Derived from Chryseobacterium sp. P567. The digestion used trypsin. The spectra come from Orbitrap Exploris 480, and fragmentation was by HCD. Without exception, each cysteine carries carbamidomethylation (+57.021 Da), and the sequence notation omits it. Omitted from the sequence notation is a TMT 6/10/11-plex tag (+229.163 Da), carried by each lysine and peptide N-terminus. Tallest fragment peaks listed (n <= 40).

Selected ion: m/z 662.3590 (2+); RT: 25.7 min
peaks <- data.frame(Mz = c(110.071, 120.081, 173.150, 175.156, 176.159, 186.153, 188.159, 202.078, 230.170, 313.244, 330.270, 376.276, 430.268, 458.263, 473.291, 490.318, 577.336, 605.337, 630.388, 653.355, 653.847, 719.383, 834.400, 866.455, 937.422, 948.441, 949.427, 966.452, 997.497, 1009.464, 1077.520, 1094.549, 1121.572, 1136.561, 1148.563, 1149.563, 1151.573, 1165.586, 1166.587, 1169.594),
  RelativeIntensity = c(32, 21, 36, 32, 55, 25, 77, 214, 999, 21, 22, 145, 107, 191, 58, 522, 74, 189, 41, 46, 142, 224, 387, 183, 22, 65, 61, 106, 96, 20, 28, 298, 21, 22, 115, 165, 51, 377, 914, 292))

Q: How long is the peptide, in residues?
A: A total of 7 residues.

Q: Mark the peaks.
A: y(1) (376.276), y(2) (490.318), y(5) (866.455), y(6) (997.497), b(2) (458.263), b(3) (605.337), b(5) (834.400), b(6) (948.441), y(2)-17 (473.291), a(2) (430.268), a(3) (577.336), parent-18(2+) (653.355), parent-17(2+) (653.847), F immonium (120.081), whole tag (230.170)

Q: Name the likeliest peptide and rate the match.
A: PMFNDNK [secure, 99%]

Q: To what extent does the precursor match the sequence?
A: Referenced to the computed m/z of 662.3602, the error is -1.8 ppm.